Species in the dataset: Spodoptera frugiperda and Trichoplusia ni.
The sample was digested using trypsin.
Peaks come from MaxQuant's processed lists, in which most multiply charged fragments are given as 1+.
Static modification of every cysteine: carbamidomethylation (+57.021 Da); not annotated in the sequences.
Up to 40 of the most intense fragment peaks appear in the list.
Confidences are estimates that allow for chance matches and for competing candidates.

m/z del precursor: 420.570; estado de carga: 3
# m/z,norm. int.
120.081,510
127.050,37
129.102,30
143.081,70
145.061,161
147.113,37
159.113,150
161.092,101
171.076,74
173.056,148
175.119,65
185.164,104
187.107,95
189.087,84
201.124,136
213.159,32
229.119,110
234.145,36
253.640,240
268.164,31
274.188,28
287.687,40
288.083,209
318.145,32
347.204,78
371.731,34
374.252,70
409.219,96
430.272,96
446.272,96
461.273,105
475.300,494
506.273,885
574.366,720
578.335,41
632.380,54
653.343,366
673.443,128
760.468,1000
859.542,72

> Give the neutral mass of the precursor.
It comes to 1258.688 Da, via (m/z − 1.00728) × 3.

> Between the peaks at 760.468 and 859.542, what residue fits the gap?
Gap of 99.074 observed, consistent with residue mass 99.068 for valine (V).

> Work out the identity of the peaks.
129.102 y1-H2O
145.061 a2
147.113 y1
159.113 int(VS-CO)
173.056 b2
185.164 int(LV-CO)
187.107 int(VS)
201.124 int(VT)
213.159 int(LV)
229.119 int(DL)
287.687 y5++
288.083 b3
371.731 y7-H2O++
374.252 y3
430.272 y8++
475.300 y4
574.366 y5
673.443 y6
760.468 y7
859.542 y8

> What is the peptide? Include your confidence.
DGDLVSVVTARK (prob. 0.99)

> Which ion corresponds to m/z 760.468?
You are looking at y7 at m/z 760.468, which corresponds to the last 7 residues (SVVTARK), charge 1+.

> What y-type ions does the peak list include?
y1, y3, y4, y5, y6, y7 and y8.

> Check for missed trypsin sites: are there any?
1 missed: after R11.

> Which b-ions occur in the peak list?
b2 and b3.